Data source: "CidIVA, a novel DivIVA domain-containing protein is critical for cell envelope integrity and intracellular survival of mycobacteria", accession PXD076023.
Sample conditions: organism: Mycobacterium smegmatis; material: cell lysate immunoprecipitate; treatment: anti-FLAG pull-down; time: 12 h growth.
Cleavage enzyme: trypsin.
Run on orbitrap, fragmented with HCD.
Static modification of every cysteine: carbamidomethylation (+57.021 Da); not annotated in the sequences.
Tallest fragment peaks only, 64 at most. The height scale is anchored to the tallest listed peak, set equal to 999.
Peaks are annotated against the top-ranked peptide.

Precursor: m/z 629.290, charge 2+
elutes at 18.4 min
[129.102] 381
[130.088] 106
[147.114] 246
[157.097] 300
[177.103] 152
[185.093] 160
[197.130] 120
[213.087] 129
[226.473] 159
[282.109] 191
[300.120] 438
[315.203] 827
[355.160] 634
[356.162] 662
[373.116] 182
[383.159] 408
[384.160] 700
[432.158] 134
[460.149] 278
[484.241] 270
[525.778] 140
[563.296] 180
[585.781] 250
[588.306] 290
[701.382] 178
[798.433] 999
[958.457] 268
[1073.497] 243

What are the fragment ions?
147.11 -> y1; 315.20 -> y3; 588.31 -> y6; 701.38 -> y7; 798.43 -> y8; 958.46 -> y9; 1073.50 -> y10; 585.78 -> y11^2; 185.09 -> b2; 300.12 -> b3; 460.15 -> b4; 129.10 -> y1-H2O; 130.09 -> y1-NH3; 282.11 -> b3-H2O; 157.10 -> a2; 432.16 -> a4; 213.09 -> internal PD; 373.12 -> internal PDC; 484.24 -> internal PLGTD

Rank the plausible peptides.
1. SPDCPLGTDPAK - near certain

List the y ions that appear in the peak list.
y1, y3, y6, y7, y8, y9, y10 and y11.

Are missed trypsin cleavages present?
No, none.

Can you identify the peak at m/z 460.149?
For m/z 460.149, the assignment is b4: the first 4 residues (SPDC), charge 1+.

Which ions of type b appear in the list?
b2, b3 and b4.